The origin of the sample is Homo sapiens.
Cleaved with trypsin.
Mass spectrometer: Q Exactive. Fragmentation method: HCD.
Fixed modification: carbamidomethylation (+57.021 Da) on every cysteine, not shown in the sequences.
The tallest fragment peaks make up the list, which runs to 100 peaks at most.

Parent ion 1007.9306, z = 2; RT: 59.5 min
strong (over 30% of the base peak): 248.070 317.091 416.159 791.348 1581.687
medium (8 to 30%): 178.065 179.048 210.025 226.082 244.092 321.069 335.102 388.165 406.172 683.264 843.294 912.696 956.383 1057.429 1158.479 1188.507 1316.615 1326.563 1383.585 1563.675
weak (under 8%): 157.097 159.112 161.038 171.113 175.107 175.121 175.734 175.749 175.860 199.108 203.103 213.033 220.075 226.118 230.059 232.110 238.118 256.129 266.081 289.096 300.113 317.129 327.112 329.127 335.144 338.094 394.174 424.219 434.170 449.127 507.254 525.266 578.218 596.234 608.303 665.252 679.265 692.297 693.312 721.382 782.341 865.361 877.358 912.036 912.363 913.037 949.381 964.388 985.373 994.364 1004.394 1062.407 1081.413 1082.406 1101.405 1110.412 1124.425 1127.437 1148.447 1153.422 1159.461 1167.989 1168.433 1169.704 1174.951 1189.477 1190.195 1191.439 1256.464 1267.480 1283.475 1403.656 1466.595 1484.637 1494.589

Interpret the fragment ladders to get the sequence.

The precursor at m/z 1007.9306, charge 2+, has a neutral mass of 2013.847 Da.

Series: y; read from: C-terminus; start: water plus a proton (19.018):
y1 179.048: +160.030 = C(+57.02)
y2 266.081: +87.033 = S
y3 394.174: +128.093 = K
y5 596.234: +202.060 = a gap that may be A + M, or D + S (this step gives no order)
y6 683.264: +87.030 = S
y7 843.294: +160.030 = C(+57.02)
y8 956.383: +113.089 = L/I
y9 1057.429: +101.046 = T
y10 1158.479: +101.050 = T
y12 1326.563: +168.084 = a gap that may be A + P (this step gives no order)
y13 1383.585: +57.022 = G
y14 1484.637: +101.052 = T
y15 1581.687: +97.050 = P
Gap from the last y ion to MH+: 433.17 = residues not identified by this step

b series from the N-terminal end, starting value H+ (1.007):
b2 248.070: +247.063 = a gap that may be C(+57.02) + S (this step gives no order)
b3 335.102: +87.032 = S
b4 434.170: +99.068 = V

What the steps support is (247.063 Da)SVPTG(168.084 Da)TTLCS(202.060 Da)KSC; they leave the rest open. Mass does not tell L from I, so L stands for either.

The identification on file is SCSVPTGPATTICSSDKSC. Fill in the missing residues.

Gap 247.063 -> SC[Carbamidomethyl] (247.063)
Gap 168.084 -> PA (168.090)
Gap 202.060 -> SD (202.059)
Whole peptide: calculated 2013.844 Da, measured 2013.847.

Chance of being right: 0.99
Assigned peaks: 161.04: y1-H2O, 171.11: internal PT-CO, 175.11: internal TT-CO, 179.05: y1, 199.11: internal PT, 203.10: internal TT, 220.08: a2, 226.12: internal GPA, 230.06: b2-H2O, 238.12: internal PTG-H2O, 248.07: b2, 256.13: internal PTG, 266.08: y2, 317.09: b3-H2O, 335.10: b3, 394.17: y3, 406.17: a4, 416.16: b4-H2O, 424.22: internal PTGPA, 434.17: b4, 525.27: internal PTGPAT, 578.22: y5-H2O, 596.23: y5, 665.25: y6-H2O, 683.26: y6, 692.30: y13²⁺, 782.34: y15-H2O²⁺, 791.35: y15²⁺, 843.29: y7, 956.38: y8, 1057.43: y9, 1158.48: y10, 1326.56: y12, 1383.59: y13, 1484.64: y14, 1563.68: y15-H2O, 1581.69: y15